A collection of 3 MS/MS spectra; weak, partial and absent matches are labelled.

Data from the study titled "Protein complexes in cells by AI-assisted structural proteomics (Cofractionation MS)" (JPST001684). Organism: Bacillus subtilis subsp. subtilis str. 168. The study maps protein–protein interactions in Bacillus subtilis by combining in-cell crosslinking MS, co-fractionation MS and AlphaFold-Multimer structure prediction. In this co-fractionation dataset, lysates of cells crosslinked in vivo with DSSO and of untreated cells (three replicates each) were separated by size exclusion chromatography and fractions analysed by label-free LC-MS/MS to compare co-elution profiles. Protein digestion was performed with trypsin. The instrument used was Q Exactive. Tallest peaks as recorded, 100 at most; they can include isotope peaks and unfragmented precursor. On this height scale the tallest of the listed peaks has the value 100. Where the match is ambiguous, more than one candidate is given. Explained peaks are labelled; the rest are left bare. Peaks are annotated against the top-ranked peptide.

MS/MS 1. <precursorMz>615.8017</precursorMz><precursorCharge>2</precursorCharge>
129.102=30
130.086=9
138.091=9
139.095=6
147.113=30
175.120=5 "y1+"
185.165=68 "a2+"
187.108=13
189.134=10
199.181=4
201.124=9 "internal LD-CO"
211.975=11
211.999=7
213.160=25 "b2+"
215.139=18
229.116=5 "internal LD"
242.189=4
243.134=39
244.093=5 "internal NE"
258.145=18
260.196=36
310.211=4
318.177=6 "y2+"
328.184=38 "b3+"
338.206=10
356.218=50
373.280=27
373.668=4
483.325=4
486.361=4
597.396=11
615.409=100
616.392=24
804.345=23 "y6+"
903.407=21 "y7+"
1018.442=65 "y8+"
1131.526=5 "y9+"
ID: VLDVNENEE(+14.02)R
Reliability: toss-up
Alternatives: VLDVNENEER(+14.02) - long shot; VLDVNE(+14.02)NEER - long shot; VLDVNENE(+14.02)ER - long shot
The site of the modification is ambiguous.
Source protein: Small ribosomal subunit protein bS1 homolog (ypfD, P38494)
Observed mass: 1229.589 Da

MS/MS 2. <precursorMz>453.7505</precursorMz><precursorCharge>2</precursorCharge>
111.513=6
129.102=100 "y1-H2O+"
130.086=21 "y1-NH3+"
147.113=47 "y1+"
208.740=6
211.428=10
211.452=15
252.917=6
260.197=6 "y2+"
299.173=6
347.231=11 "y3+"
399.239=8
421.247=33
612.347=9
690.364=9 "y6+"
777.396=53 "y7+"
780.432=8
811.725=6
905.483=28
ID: KSVDESLK at M+1
Reliability: near certain
Elemental formula: C38H68N10O15
Matched intensity: 64%
Source protein: Aldo-keto reductase IolS (iolS, P46336)
Observed mass: 905.486 Da (M+1 peak)

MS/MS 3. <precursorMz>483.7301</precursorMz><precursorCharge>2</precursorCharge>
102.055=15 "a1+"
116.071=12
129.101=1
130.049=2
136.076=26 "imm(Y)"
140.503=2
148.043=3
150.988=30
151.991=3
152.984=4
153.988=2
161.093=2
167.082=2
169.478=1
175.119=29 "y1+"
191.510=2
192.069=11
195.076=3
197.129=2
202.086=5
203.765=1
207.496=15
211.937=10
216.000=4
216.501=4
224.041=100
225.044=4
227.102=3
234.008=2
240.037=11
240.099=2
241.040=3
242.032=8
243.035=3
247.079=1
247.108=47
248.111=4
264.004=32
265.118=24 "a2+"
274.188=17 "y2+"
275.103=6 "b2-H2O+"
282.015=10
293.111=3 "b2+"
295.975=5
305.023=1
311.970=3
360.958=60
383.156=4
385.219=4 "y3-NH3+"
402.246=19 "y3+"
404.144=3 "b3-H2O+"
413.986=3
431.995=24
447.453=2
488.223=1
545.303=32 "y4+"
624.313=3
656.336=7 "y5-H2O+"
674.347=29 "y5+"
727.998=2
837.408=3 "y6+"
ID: EYEE(+14.02)QVR
Reliability: very likely
Elemental formula: C41H63N11O16
Matched intensity: 32%
Source protein: GTP cyclohydrolase 1 type 2 homolog (yqfO, P54472)
Observed mass: 965.446 Da